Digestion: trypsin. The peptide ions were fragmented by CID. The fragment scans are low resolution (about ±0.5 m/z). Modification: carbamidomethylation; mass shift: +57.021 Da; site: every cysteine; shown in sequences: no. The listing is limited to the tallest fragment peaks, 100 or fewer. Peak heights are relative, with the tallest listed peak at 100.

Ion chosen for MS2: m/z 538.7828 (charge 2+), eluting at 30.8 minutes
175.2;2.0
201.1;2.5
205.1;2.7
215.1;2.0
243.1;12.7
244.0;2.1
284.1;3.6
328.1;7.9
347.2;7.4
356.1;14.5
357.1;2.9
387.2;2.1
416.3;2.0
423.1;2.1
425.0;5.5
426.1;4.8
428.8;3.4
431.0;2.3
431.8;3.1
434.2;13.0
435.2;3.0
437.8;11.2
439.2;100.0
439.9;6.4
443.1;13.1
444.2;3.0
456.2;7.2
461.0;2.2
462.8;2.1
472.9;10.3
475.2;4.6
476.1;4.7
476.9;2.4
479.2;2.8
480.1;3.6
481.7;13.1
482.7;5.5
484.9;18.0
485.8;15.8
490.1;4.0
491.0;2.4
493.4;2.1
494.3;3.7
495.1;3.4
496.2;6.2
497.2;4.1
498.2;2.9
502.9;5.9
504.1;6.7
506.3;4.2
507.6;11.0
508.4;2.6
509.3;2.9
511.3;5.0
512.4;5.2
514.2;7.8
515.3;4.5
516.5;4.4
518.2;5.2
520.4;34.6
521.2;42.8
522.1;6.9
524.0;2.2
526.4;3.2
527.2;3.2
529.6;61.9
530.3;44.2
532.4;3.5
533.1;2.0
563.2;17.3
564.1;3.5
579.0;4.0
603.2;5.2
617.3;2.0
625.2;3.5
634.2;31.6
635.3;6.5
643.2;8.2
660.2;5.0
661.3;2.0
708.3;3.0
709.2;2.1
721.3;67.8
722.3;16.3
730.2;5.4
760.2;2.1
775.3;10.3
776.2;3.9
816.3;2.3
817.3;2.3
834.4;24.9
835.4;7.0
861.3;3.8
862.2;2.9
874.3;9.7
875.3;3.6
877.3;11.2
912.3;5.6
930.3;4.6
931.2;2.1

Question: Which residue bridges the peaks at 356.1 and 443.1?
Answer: The interval measures 87.0 and matches serine (S), residue mass 87.0.

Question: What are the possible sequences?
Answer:
#1 GGQLSAESSIK (99%)

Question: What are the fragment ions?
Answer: a3 (215.1); b3 (243.1); a4 (328.1); y3 (347.2); b4 (356.1); b4 13C (357.1); y4 (434.2); y4 13C (435.2); b5 (443.1); b5 13C (444.2); y9-H2O(2+) (472.9); y9(2+) (481.7); b6-H2O (496.2); b6 (514.2); precursor-H2O(2+) (529.6); y5 (563.2); y5 13C (564.1); y6-NH3 (617.3); y6 (634.2); y6 13C (635.3); b7 (643.2); y7 (721.3); y7 13C (722.3); b8 (730.2); y8 (834.4); y8 13C (835.4); b10 (930.3); b10 13C (931.2)

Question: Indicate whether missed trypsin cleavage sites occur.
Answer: There are none.